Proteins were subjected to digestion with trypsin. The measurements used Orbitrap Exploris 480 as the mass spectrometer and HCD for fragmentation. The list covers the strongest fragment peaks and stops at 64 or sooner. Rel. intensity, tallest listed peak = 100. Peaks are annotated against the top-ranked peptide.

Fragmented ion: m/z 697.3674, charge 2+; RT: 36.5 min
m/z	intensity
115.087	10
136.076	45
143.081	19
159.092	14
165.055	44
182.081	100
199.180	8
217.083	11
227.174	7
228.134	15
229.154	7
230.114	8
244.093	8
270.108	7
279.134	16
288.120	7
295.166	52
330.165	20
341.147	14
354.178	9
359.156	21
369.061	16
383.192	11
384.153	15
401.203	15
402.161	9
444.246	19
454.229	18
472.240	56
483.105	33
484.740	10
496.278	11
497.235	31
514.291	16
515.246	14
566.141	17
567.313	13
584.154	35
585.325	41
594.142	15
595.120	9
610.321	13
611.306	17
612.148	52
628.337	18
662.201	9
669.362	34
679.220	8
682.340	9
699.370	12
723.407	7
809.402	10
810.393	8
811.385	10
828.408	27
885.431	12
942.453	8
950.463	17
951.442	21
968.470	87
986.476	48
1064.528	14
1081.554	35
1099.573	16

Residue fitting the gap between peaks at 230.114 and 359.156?
Taking the difference yields 129.042, in agreement with glutamate (E), residue mass 129.043.

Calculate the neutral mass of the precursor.
First m/z − 1.00728, then × 2: 1392.720 Da.

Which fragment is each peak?
182.081 is y1; 295.166 is y2; 809.402 is y7; 143.081 is b2; 230.114 is b3; 359.156 is b4; 472.240 is b5; 585.325 is b6; 699.370 is b7; 828.408 is b8; 885.431 is b9; 986.476 is b10; 1099.573 is b11; 341.147 is b4-H2O; 454.229 is b5-H2O; 567.313 is b6-H2O; 682.340 is b7-NH3; 810.393 is b8-H2O; 811.385 is b8-NH3; 968.470 is b10-H2O; 1081.554 is b11-H2O; 115.087 is a2; 444.246 is a5; 199.180 is int. LI-CO; 217.083 is int. SE; 227.174 is int. LI; 228.134 is int. IN; 244.093 is int. NE; 270.108 is int. ASE-H2O; 288.120 is int. ASE; 330.165 is int. SEL; 401.203 is int. ASEL; 402.161 is int. NEGT; 136.076 is immonium Y

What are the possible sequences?
#1 AASELINEGTLIY (0.99)

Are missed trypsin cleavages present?
No, none.